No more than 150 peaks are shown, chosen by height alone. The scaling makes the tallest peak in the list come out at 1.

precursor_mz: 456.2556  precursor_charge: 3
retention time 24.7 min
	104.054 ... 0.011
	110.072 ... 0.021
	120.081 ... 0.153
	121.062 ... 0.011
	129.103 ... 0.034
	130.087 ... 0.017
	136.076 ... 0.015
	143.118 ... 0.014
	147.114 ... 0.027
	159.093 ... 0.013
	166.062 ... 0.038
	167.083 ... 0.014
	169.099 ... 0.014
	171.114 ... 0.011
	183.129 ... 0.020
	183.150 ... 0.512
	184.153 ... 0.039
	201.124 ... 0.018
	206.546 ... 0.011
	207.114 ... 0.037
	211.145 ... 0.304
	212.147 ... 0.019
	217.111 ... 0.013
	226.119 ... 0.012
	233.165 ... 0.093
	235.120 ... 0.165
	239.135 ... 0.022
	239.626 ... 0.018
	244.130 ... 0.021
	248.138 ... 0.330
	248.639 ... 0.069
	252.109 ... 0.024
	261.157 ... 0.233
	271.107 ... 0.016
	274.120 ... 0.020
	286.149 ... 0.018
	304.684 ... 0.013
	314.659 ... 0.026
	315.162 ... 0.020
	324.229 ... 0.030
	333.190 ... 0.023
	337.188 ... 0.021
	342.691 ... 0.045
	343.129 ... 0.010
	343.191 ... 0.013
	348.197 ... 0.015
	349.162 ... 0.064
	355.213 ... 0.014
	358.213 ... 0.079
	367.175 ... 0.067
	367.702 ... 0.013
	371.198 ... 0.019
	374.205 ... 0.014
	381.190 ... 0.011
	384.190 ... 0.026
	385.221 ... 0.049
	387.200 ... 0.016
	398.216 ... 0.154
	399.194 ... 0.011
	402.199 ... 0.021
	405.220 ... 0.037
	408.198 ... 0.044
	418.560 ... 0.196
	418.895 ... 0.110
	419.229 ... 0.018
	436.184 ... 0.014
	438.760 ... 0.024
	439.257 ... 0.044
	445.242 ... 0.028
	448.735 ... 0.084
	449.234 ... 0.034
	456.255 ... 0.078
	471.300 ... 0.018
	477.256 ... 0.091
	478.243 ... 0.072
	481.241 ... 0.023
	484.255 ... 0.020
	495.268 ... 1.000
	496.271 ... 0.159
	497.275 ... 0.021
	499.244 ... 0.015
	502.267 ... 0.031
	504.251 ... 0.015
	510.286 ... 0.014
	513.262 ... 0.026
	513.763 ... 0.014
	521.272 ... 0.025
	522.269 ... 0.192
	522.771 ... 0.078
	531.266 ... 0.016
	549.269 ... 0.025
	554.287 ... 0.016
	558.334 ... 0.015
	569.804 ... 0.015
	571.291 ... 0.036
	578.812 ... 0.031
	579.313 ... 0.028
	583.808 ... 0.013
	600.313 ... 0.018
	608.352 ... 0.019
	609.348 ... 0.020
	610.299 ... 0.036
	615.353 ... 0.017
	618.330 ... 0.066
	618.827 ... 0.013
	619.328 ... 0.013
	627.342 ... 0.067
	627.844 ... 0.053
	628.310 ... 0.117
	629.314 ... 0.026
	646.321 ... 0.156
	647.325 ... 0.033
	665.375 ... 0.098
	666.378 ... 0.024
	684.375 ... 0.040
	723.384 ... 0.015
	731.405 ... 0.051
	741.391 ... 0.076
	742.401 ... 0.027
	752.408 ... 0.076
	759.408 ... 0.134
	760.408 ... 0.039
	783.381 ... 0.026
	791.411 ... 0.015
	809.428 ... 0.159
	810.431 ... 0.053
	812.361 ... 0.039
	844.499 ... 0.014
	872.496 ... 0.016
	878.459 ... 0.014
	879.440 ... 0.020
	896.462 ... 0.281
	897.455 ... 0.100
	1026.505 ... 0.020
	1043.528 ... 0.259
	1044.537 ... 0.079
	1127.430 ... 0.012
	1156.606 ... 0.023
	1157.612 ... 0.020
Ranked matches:
1. IPIFSGSGLPHNK	99%
Modified residues: none
Elemental formula: C63H99N17O17
Calculated monoisotopic mass: 1365.7405 Da
Error: +3.3 ppm
Matched intensity: 78%
Bonds covered: 12 of 12
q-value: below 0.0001
Species: Methanococcus maripaludis
Ion assignments:
110.072	imm H
120.081	imm F
129.103	y1-H2O
130.087	y1-NH3
143.118	int GL-CO
147.114	y1
171.114	int GL
183.150	a2
184.153	a2 13C
211.145	b2
212.147	b2 13C
235.120	int PH
239.626	y4-NH3++
244.130	y2-NH3
248.138	y4++
248.639	y4++ 13C
252.109	int HN
261.157	y2
304.684	y5++
324.229	b3
333.190	y6++
349.162	int PHN
358.213	int PIF
367.702	y7-H2O++
381.190	y3-NH3
398.216	y3
405.220	y8++
418.560	y12+++
418.895	y12+++ 13C
419.229	y12+++ 13C2
448.735	y9++
449.234	y9++ 13C
456.255	precursor+++
471.300	b4
477.256	y4-H2O
478.243	y4-NH3
495.268	y4
496.271	y4 13C
497.275	y4 13C2
502.267	int PIFSG
513.262	y10-H2O++
513.763	y10-H2O++ 13C
522.269	y10++
522.771	y10++ 13C
558.334	b5
569.804	y11-H2O++
578.812	y11++
579.313	y11++ 13C
608.352	y5
615.353	b6
618.330	y12-H2O++
618.827	y12-H2O++ 13C
619.328	y12-H2O++ 13C2
627.342	y12++
627.844	y12++ 13C
665.375	y6
666.378	y6 13C
684.375	b7-H2O
741.391	b8-H2O
742.401	b8-H2O 13C
752.408	y7
759.408	b8
760.408	b8 13C
791.411	y8-H2O
809.428	y8
810.431	y8 13C
844.499	a9
872.496	b9
878.459	y9-H2O
879.440	y9-NH3
896.462	y9
1026.505	y10-NH3
1043.528	y10
1044.537	y10 13C
1156.606	y11
1157.612	y11 13C

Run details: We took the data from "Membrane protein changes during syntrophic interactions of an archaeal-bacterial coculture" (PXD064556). Species in the dataset: Nitratidesulfovibrio vulgaris str. Hildenborough and Methanococcus maripaludis S2. Sample conditions: treatment: monoculture; material: whole cells; medium: CCMA medium, anaerobic, 37 °C; time: stationary phase. The protease here was trypsin. The fragmentation method was HCD, and the measurements were made on Orbitrap Exploris 480.